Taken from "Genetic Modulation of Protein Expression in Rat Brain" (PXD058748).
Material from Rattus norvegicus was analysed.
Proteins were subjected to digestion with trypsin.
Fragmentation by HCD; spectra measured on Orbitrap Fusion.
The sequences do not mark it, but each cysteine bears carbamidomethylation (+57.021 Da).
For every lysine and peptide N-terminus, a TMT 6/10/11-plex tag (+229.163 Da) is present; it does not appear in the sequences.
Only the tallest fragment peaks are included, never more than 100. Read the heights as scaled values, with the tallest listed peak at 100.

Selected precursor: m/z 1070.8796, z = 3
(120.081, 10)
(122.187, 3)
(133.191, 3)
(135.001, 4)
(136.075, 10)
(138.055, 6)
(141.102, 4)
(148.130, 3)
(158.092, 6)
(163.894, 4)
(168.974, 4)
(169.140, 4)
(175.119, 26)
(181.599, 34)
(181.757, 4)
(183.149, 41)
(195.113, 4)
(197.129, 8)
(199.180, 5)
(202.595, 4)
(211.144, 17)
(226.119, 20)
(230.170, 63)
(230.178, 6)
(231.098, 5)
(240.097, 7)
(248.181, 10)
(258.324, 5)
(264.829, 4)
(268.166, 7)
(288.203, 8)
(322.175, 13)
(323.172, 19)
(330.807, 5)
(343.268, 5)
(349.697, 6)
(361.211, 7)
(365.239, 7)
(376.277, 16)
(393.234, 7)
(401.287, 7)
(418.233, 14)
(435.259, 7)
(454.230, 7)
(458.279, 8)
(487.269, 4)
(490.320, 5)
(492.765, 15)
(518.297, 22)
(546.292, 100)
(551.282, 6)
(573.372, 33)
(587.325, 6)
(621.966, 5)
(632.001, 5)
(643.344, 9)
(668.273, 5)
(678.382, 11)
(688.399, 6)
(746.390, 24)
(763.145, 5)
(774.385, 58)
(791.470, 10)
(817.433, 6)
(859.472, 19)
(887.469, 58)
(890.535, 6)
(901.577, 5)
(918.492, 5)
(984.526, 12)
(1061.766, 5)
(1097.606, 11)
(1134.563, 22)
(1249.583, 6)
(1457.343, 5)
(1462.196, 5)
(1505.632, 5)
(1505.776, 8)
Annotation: 175.119 = y(1)+ +R, 288.203 = y(2)+ +L, 401.287 = y(3)+ +L, 573.372 = y(5)+ +AT, 688.399 = y(6)+ +D, 918.492 = y(8)+ +TE, 1134.563 = y(10)+ +SE, 1249.583 = y(11)+ +D, 361.211 = b(1)+ +M, 418.233 = b(2)+ +G, 546.292 = b(3)+ +Q, 643.344 = b(4)+ +P, 774.385 = b(5)+ +M, 887.469 = b(6)+ +L, 984.526 = b(7)+ +P, 1097.606 = b(8)+ +I, 158.092 = y(1)-NH3+, 518.297 = a(3)+, 746.390 = a(5)+, 859.472 = a(6)+, 183.149 = internal LP-CO, 195.113 = internal PP, 211.144 = internal LP, 226.119 = internal QP, 231.098 = internal ET, 323.172 = internal PPQ, 454.230 = internal PQLD, 551.282 = internal PPQLD, 230.170 = tag ion
Best candidate: MGQPMLPILPPQLDSNDSETEDATLLR, 0.99
Calculated monoisotopic mass: 3209.6151 Da
Precursor error: +0.6 ppm
Bond coverage: 16 of 26
Protein: peptidylprolyl isomerase (Fkbp15, A0A8I6A7U0)
Measured neutral mass: 3209.617 Da